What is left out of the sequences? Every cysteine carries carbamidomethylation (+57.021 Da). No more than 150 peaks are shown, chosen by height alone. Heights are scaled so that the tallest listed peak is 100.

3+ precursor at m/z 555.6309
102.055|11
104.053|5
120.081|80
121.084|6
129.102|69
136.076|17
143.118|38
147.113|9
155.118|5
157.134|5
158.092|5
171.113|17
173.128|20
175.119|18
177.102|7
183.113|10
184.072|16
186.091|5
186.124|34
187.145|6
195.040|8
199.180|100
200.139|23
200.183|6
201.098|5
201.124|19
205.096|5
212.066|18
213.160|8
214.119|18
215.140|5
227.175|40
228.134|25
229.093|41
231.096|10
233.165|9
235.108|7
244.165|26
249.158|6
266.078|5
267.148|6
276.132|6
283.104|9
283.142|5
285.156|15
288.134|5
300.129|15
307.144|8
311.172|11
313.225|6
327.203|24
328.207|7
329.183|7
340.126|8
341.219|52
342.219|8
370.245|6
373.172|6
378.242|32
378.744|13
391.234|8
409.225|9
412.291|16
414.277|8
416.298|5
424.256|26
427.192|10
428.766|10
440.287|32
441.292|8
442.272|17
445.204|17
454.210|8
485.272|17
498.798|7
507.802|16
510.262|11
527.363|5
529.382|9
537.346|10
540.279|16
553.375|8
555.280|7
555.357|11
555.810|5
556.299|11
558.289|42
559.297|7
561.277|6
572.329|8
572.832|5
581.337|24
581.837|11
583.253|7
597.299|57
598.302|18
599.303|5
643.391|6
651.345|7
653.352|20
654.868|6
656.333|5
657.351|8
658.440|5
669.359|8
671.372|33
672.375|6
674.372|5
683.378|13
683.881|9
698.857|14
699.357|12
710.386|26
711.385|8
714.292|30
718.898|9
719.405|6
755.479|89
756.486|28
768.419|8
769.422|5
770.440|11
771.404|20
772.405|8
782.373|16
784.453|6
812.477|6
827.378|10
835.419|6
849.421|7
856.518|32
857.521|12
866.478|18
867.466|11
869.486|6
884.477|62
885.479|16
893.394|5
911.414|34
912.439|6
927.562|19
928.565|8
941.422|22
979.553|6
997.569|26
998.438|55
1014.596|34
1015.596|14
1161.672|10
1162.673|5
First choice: NNAGFFSATPELLKR
Confidence: high
Molecular formula: C75H117N21O22
Precursor mass error: +1.6 ppm
Share of listed intensity explained: 31%
Observed mass: 1663.871 Da
Fragment assignments:
102.055,immonium E
120.081,immonium F
121.084,immonium F M+1
158.092,y1-17
175.119,y1
200.139,y3-17^2
201.098,a2
212.066,b2-17
229.093,b2
276.132,internal AGF
283.104,b3-17
300.129,b3
340.126,b4-17
378.242,y6^2
378.744,y6^2 M+1
416.298,y3
428.766,y7^2
498.798,y9-18^2
507.802,y9^2
529.382,y4
572.329,y10-18^2
572.832,y10-18^2 M+1
581.337,y10^2
581.837,y10^2 M+1
654.868,y11^2
674.372,y12-18^2
683.378,y12^2
683.881,y12^2 M+1
710.386,y13-17^2
718.898,y13^2
719.405,y13^2 M+1
755.479,y6
756.486,y6 M+1
856.518,y7
857.521,y7 M+1
927.562,y8
928.565,y8 M+1
997.569,y9-17
1014.596,y9
1015.596,y9 M+1
1161.672,y10
1162.673,y10 M+1
Looks chimeric with: GINIMEFCK (2+), giving y1 147.113, b2 171.113, b3 285.156, y2 307.144, y3 454.210, y4 583.253, y5 714.292, y6 827.378, y7 941.422

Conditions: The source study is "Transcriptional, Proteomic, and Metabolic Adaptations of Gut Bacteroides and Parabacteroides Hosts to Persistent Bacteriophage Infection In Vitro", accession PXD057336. Digestion was done with trypsin. Run on Orbitrap Exploris 480, fragmented with HCD.